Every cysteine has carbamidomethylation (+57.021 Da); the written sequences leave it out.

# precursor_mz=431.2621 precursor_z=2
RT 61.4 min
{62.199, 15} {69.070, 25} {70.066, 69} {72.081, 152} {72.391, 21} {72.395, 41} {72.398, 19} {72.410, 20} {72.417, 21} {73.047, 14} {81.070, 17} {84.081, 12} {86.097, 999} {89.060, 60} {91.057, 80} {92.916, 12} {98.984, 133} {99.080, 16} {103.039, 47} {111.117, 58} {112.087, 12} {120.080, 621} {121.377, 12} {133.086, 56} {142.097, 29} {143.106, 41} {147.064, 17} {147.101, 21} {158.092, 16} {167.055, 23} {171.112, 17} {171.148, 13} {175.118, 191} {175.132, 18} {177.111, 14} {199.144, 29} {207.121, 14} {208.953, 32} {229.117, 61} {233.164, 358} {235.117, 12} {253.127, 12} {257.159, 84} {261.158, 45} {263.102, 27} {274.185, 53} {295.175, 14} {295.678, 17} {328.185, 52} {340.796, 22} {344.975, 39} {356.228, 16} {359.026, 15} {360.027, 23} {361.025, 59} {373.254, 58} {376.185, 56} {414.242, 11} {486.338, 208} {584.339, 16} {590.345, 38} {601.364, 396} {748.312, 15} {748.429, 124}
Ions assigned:
- y1, 175.118
- y2, 274.185
- y3, 373.254
- y4, 486.338
- y5, 601.364
- y6, 748.429
- b2, 261.158
- b3, 376.185
- y1-NH3, 158.092
- y2-NH3, 257.159
- y3-NH3, 356.228
- y5-NH3, 584.339
- a2, 233.164
- int(VV-CO), 171.148
- int(VV), 199.144
- int(DL), 229.117
- int(FD), 263.102
- int(DLV), 328.185
- imm. V, 72.081
- imm. L/I, 86.097
- imm. R-NH3, 112.087
- imm. F, 120.080
Top candidate: LFDLVVR - confident, 99%
Modified residues: none
Elemental formula: C41H68N10O10
Precursor error: -2.7 ppm
Bonds covered: 6 of 6
From protein: Putative Heavy metal efflux pump, CzcA family, Acriflavine resistance protein B (NITMOv2_2410, A0A0K2GCY9)
Location: 752-758
Protein's organism: Nitrospira moscoviensis
Stretches of unproven order: none

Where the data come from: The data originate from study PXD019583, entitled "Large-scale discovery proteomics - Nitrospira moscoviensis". Source species: Nitrospira moscoviensis. Conditions of this sample: run type: fraction series; strain: M-1; genome: NZ_CP011801.1; material: cells; medium: NOB mineral salts medium with nitrite; setting: membrane bioreactor, steady state; extract: soluble protein fraction, high pH reversed-phase fractionated; fraction: high pH fraction 7. Digest: trypsin. Spectra from Q Exactive.